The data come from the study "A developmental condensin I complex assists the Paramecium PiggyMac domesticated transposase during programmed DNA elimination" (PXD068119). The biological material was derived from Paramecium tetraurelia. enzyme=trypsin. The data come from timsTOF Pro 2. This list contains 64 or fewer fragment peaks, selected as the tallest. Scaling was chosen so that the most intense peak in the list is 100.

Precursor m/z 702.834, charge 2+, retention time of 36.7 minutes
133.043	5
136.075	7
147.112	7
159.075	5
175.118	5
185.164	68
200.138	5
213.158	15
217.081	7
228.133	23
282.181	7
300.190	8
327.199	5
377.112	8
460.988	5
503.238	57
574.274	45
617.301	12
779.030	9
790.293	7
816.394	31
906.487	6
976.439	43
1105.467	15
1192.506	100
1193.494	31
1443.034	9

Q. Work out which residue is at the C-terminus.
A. The residue is arginine (R).

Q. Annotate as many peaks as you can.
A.
y1 +R: 175.118
y4 +PAC(cam): 503.238
y5 +A: 574.274
y7 +IE: 816.394
y8 +C(cam): 976.439
y9 +E: 1105.467
y10 +S: 1192.506
b2 +VI: 213.158
b3 +S: 300.190
b3-H2O: 282.181
a2: 185.164
internal-SE: 217.081
internal-SEC(cam): 377.112
immonium C(cam): 133.043

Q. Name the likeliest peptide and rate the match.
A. VISEC(cam)IEAPAC(cam)R 99%